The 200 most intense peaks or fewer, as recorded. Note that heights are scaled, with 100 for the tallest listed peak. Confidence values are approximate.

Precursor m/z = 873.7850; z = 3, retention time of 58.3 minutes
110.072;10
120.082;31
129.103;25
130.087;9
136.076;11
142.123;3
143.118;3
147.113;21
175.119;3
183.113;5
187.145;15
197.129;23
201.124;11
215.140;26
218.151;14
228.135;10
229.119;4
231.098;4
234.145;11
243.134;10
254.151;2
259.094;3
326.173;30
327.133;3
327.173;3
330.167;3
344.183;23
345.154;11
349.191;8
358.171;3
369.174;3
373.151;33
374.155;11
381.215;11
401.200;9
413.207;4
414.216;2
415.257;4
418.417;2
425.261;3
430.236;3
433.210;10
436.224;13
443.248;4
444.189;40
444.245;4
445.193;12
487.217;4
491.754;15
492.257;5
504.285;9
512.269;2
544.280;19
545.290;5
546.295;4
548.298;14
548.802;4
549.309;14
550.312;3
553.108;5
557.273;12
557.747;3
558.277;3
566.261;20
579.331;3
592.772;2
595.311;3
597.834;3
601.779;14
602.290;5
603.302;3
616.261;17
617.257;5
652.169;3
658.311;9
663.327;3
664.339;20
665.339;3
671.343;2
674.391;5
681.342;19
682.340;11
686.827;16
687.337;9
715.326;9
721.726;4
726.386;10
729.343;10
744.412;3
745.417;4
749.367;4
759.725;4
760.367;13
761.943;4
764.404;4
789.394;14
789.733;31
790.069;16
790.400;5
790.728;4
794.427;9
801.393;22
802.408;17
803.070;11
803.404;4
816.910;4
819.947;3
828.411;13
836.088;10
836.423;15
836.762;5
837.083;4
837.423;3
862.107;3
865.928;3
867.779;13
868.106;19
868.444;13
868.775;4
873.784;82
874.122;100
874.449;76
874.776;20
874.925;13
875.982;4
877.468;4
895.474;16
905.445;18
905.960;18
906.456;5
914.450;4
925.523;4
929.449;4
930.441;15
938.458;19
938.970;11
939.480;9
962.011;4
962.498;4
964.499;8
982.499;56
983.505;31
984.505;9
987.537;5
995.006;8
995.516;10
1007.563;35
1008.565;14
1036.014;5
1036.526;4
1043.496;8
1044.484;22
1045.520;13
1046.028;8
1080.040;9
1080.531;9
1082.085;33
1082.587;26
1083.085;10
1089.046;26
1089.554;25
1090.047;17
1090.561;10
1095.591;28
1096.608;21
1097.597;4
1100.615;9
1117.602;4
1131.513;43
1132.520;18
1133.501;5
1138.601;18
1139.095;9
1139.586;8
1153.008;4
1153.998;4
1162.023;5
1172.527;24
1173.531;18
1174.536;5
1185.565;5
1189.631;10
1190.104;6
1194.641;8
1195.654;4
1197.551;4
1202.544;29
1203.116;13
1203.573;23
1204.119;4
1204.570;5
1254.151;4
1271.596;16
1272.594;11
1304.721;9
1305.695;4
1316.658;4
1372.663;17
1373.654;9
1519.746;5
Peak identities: H immonium = 110.072; F immonium = 120.082; y1-H2O = 129.103; y1-NH3 = 130.087; y1 = 147.113; a2 = 187.145; b2-H2O = 197.129; y2-NH3 = 201.124; b2 = 215.140; y2 = 218.151; int. EV = 229.119; int. TE = 231.098; b3-H2O = 326.173; b3-H2O iso1 = 327.173; int. TEV = 330.167; b3 = 344.183; y3 = 349.191; y7²⁺ = 401.200; a4 = 415.257; int. DLFG = 433.210; y4 = 436.224; b4 = 443.248; int. KDLF = 504.285; b5-H2O = 512.269; y5 = 549.309; y5 iso1 = 550.312; y10-NH3²⁺ = 557.747; y10²⁺ = 566.261; y11-H2O²⁺ = 592.772; y11²⁺ = 601.779; y12²⁺ = 658.311; y6 = 664.339; y6 iso1 = 665.339; y13²⁺ = 686.827; b7 = 744.412; y14²⁺ = 760.367; y7 = 801.393; y22³⁺ = 802.408; y15²⁺ = 816.910; y23³⁺ = 836.088; y23³⁺ iso1 = 836.423; y23³⁺ iso2 = 836.762; prec-H2O³⁺ = 867.779; prec-H2O³⁺ iso1 = 868.106; prec-H2O³⁺ iso2 = 868.444; prec-H2O³⁺ iso3 = 868.775; prec³⁺ = 873.784; prec³⁺ iso1 = 874.122; prec³⁺ iso2 = 874.449; prec³⁺ iso3 = 874.776; y17-H2O²⁺ = 929.449; y8 = 930.441; y17²⁺ = 938.458; b9 = 987.537; y18²⁺ = 995.006; y18²⁺ iso1 = 995.516; b19²⁺ = 1036.014; y9 = 1044.484; y19²⁺ = 1045.520; y19²⁺ iso1 = 1046.028; y20-H2O²⁺ = 1080.040; y20²⁺ = 1089.046; y20²⁺ iso1 = 1089.554; y20²⁺ iso2 = 1090.047; b10 = 1100.615; y10 = 1131.513; y10 iso1 = 1132.520; y21²⁺ = 1138.601; y21²⁺ iso1 = 1139.095; y11 = 1202.544; y22²⁺ = 1203.116; b12 = 1304.721; y13 = 1372.663; y14 = 1519.746
ID: LTEVSTLKDLFGLASNEHDLSMAK, 0.99
Elemental formula: C114H187N29O39S
Precursor mass error: +2.7 ppm
Cleavages seen: 22 of 23
From protein: DCC-interacting protein 13-beta (APPL2, Q8NEU8)
Organism: Homo sapiens
Precursor neutral mass: 2618.333 Da

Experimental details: Biological source: Homo sapiens. Peptides were fragmented with HCD.